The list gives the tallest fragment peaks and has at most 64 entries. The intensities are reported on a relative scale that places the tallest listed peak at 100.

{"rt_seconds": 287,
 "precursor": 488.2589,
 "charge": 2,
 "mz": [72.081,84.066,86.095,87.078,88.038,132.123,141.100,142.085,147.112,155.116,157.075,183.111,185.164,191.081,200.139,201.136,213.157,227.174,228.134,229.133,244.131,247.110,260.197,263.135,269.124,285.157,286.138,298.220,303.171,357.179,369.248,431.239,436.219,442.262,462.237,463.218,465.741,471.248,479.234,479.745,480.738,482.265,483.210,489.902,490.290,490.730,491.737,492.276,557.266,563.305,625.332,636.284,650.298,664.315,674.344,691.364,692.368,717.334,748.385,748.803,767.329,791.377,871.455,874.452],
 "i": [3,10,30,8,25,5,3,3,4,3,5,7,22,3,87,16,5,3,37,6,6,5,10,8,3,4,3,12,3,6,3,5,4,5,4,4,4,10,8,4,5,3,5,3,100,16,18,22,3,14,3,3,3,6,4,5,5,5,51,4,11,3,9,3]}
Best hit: NLGQSTDLK, 0.90
Molecular formula: C40H70N12O16 | Monoisotopic mass: 974.5033 Da | Error: -0.0 ppm | Share of listed intensity explained: 40% | Cleavages seen: 6 of 8 | Source protein: Amino-acid ABC transporter-binding protein YhdW (yhdW, Q88NB5) | Location: 313-321 | Order not fixed by the main ion series: S5-D7
What each peak is: Imm-L/I 86.10, Imm-D 88.04, y1 147.11, a2 200.14, b2 228.13, y2 260.20, b3 285.16, y8^2 431.24, precursor-NH3^2 479.75, y5 563.31, y6-NH3 674.34, y6 691.36, y7 748.39

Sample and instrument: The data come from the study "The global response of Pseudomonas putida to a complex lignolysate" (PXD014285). Biological source: Pseudomonas putida KT2440. Conditions of this sample: strain: KT2440; material: cell pellet; time: 10 hours. The proteins had been digested by trypsin. Acquisition instrument: 6550 iFunnel Q-TOF LC/MS.